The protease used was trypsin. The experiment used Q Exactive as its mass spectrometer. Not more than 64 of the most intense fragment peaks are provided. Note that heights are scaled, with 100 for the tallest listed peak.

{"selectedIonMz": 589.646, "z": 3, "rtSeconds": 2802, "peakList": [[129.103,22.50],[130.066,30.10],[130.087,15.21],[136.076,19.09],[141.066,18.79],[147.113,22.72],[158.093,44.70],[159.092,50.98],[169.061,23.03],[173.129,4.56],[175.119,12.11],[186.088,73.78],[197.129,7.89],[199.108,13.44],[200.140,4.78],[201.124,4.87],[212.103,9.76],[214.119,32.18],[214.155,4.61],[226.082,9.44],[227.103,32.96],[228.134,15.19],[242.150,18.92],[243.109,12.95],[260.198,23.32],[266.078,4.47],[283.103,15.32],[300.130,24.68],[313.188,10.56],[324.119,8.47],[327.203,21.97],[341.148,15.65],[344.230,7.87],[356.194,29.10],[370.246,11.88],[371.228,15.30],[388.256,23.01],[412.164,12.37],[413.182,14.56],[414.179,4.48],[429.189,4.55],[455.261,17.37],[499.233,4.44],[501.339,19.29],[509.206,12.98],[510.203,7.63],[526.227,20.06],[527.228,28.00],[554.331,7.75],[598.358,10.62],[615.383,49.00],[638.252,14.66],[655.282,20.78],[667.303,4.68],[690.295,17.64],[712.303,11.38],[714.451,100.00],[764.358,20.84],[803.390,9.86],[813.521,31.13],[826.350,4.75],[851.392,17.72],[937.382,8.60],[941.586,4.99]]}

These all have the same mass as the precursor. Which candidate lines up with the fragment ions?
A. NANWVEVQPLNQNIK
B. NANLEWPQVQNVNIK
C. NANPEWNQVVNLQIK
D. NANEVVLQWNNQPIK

C, NANPEWNQVVNLQIK. Matches among the b and y ions: 4 for A, 4 for B, 13 for C and 4 for D.

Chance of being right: 99%
Ions assigned:
y1 147.113
y2 260.198
y3 388.256
y4 501.339
y5 615.383
y6 714.451
y7 813.521
y8 941.586
b2 186.088
b3 300.130
b5 526.227
b6 712.303
b7 826.350
y1-18 129.103
y1-17 130.087
y3-18 370.246
y3-17 371.228
y5-17 598.358
b2-17 169.061
b3-17 283.103
b5-17 509.206
b8-17 937.382
a2 158.093
int(PE-28) 199.108
int(QV-28) 200.140
int(NP) 212.103
int(VN) 214.119
int(LQ-28) 214.155
int(PE) 227.103
int(QV) 228.134
int(LQ) 242.150
int(NQ) 243.109
int(VVN) 313.188
int(QVV) 327.203
int(NPE) 341.148
int(NLQ) 356.194
int(PEW) 413.182
int(WNQ) 429.189
int(VNLQ) 455.261
int(NPEW) 527.228
int(PEWNQ) 655.282
immonium W 159.092